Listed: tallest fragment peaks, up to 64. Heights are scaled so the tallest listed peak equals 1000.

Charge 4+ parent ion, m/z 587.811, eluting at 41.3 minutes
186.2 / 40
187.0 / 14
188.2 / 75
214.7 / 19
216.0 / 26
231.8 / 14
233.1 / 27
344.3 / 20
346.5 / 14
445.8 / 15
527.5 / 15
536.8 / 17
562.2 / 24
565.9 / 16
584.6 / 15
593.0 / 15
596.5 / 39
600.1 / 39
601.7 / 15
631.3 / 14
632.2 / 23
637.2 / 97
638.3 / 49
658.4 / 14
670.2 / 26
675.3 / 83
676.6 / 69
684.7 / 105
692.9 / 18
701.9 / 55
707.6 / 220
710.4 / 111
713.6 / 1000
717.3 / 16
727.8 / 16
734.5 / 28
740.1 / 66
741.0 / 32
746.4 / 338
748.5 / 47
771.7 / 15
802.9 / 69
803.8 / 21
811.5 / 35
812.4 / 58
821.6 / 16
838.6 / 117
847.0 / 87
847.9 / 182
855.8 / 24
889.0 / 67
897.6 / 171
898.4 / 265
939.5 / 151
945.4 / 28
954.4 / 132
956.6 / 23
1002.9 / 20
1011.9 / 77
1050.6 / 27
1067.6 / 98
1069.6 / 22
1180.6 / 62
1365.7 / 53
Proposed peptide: LVNDLTAQKGKLQTENGEYAR
Match probability: 0.99
Alternative assignments: none
Formula: C100H166N30O35
Share of listed intensity explained: 15%
From protein: Myosin-15 isoform X1 (MYH15, A0ABM5FX89)
Residues: 1269-1289
Protein's organism: Pogona vitticeps
Precursor neutral mass: 2347.215 Da
Order not fixed by the main ion series: L1-D4, L5-T6, A7-K9, G10-K11, T14-R21
Marked peaks:
939.5,y8
1067.6,y9
1180.6,y10
1365.7,y12
847.0,y15 2+
954.4,y17 2+
1050.6,y9-NH3
710.4,b7-NH3

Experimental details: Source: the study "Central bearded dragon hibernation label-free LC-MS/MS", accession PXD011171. The biological source of the sample is Pogona vitticeps. The enzyme used for digestion was trypsin. Instrument: Orbitrap Fusion Lumos. Expect fragment mass errors of up to 0.5 m/z.